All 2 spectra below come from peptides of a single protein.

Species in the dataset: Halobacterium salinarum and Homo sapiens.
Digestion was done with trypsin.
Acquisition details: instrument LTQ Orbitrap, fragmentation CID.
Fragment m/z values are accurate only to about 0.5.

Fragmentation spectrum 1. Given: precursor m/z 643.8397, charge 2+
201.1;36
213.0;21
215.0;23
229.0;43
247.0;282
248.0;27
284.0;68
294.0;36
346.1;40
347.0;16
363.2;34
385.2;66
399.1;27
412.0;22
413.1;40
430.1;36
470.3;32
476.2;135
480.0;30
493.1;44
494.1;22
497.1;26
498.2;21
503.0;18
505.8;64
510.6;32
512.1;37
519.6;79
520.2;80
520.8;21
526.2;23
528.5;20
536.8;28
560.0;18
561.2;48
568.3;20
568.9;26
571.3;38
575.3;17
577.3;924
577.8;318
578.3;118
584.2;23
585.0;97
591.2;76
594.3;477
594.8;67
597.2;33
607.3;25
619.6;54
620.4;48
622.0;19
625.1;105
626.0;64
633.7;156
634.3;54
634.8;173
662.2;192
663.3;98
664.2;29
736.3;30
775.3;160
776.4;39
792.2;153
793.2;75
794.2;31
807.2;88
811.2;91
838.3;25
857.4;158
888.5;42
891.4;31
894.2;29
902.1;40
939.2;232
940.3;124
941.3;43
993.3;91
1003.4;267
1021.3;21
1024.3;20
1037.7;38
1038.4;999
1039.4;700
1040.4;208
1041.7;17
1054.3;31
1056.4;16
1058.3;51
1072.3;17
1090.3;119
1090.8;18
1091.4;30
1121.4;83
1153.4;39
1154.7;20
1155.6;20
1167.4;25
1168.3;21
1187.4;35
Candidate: VPSDLIADLSEK
Probability: 90%
Ion assignments: 284.0 -> b3; 346.1 -> y3-NH3; 363.2 -> y3; 399.1 -> b4; 476.2 -> y4; 512.1 -> b5; 591.2 -> y5; 594.3 -> y11++; 607.3 -> b6-H2O; 625.1 -> b6; 634.8 -> parent-H2O++; 662.2 -> y6; 663.3 -> y6 M+1; 775.3 -> y7; 776.4 -> y7 M+1; 811.2 -> b8; 888.5 -> y8; 993.3 -> b10-H2O; 1003.4 -> y9; 1090.3 -> y10; 1187.4 -> y11

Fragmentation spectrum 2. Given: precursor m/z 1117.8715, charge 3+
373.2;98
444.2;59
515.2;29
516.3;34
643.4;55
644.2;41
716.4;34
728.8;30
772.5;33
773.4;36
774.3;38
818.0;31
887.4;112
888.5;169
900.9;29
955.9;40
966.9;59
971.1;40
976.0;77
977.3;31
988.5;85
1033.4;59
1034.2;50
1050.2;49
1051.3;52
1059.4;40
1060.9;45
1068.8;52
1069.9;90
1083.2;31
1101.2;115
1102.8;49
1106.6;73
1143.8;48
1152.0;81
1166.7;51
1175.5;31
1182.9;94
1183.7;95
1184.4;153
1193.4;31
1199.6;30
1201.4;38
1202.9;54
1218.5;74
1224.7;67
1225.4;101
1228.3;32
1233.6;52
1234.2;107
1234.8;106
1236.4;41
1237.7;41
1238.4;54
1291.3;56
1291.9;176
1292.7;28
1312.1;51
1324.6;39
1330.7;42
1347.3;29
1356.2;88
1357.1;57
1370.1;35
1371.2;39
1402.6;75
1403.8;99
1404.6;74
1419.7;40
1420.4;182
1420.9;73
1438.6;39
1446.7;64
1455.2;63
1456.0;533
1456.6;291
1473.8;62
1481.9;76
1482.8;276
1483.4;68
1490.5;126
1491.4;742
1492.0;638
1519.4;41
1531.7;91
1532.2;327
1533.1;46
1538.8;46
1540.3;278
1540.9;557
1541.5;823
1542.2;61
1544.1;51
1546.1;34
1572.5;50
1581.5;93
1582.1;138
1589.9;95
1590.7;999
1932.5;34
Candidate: HDLLTDQQVADWLDDLADADLTDEQAAVVR
Probability: 99%
Ion assignments: 373.2 -> y3; 515.2 -> y5; 643.4 -> y6; 772.5 -> y7; 887.4 -> y8; 988.5 -> y9; 1152.0 -> y21++; 1182.9 -> b21++; 1199.6 -> y11-NH3; 1218.5 -> b11-H2O; 1402.6 -> y13; 1456.6 -> y14-NH3; 1473.8 -> y14; 1490.5 -> b27++

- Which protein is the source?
  Metal-dependent carboxypeptidase (cxp, Q9HMB7, Halobacterium salinarum).

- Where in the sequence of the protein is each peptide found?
  HDLLTDQQVADWLDDLADADLTDEQAAVVR (59-88), VPSDLIADLSEK (100-111).

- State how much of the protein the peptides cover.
  8% of the sequence (42 out of 502 residues).